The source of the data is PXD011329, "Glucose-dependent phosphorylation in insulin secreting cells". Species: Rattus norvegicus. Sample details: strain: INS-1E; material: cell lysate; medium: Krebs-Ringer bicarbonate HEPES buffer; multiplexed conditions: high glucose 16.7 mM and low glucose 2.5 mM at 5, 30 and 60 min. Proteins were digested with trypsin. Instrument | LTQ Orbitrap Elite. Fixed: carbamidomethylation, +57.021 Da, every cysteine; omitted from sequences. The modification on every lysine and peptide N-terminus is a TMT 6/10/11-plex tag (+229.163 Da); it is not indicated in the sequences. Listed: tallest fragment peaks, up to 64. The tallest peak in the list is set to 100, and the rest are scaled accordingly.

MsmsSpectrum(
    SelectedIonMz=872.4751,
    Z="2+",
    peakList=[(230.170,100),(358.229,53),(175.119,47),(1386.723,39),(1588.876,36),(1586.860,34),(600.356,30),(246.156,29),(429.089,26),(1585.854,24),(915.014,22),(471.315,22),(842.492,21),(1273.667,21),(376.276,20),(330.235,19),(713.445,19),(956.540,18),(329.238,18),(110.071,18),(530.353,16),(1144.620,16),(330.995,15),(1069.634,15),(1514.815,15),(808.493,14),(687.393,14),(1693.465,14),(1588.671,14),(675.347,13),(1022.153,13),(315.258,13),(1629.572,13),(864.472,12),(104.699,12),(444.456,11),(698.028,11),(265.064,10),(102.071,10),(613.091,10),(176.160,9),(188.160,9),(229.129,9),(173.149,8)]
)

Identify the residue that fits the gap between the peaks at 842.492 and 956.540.
Gap of 114.048 observed, consistent with residue mass 114.043 for asparagine (N).

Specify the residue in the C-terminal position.
Arginine (R)

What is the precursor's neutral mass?
Computed: 1742.936 Da. Method: (m/z − 1.00728) × 2.

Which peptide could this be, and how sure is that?
QLELENLATQEAR - 0.99

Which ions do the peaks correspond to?
230.170: whole tag
358.229: b1
175.119: y1
1386.723: y12
600.356: b3
246.156: y2
471.315: b2
842.492: b5
330.235: a1
713.445: b4
956.540: b6
675.347: y6
229.129: y2-17

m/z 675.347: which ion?
What appears at m/z 675.347 is y6, namely the last 6 residues (ATQEAR), charge 1+.

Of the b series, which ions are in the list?
b1, b2, b3, b4, b5 and b6.

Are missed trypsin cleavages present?
Count: 0.

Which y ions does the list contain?
y1, y2, y6 and y12.